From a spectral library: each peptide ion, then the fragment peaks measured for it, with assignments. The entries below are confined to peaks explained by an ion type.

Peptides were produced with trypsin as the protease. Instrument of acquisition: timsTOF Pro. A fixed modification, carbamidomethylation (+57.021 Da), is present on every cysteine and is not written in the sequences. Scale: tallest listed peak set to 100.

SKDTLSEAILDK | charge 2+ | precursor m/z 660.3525
331.157 [9] "b(3)"
375.219 [6] "y(3)"
488.307 [8] "y(4)"
616.838 [7] "y(11) 2+"
688.384 [9] "y(6)"
775.414 [28] "y(7)"
832.398 [10] "b(8)"
888.500 [14] "y(8)"
945.479 [5] "b(9)"
989.536 [8] "y(9)"
1058.569 [5] "b(10)"
1104.574 [30] "y(10)"
1319.700 [100] "p"
Reliability: 99%

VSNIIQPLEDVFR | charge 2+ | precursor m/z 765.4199
283.135 [2] "b(3)-H2O"
301.148 [10] "b(3)"
315.163 [6] "int SNI"
386.240 [16] "a(4)"
414.233 [18] "b(4)"
421.250 [4] "y(3)"
499.323 [3] "a(5)"
527.319 [5] "b(5)"
536.280 [6] "y(4)"
627.382 [2] "a(6)"
655.377 [3] "b(6)"
665.327 [5] "y(5)"
778.412 [8] "y(6)"
858.441 [5] "y(7)-NH3"
875.459 [100] "y(7)"
985.510 [4] "y(8)-H2O"
986.489 [17] "y(8)-NH3"
1003.519 [53] "y(8)"
1116.599 [44] "y(9)"
Reliability: 99%